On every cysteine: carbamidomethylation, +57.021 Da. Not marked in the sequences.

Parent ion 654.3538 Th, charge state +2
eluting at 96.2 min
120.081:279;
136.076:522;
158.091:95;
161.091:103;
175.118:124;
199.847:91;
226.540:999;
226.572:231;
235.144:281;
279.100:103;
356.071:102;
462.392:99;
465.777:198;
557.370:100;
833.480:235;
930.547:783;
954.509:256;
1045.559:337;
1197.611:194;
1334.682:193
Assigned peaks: y1+ 175.118; y5+ 557.370; y7+ 833.480; y8+ 930.547; y8++ 465.777; y9+ 1045.559; y1-NH3+ 158.091; a2+ 235.144; immonium F 120.081; immonium Y 136.076
Putative IDs: {"VYDPFEVLGLR": 0.99}
Molecular formula: C62H94N14O17 | Theoretical neutral mass: 1306.6921 Da | Error: +0.7 ppm | Matched intensity: 55% | Backbone bonds with an ion: 5 of 10 | Observed mass: 1306.693 Da

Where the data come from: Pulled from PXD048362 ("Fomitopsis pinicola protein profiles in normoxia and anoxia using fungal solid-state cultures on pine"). Sample from Fomitopsis pinicola. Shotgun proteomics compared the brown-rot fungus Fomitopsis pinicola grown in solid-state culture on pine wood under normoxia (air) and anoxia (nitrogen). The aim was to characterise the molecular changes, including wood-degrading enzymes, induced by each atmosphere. Digestion was done with trypsin. MS/MS acquired on Orbitrap Exploris 480.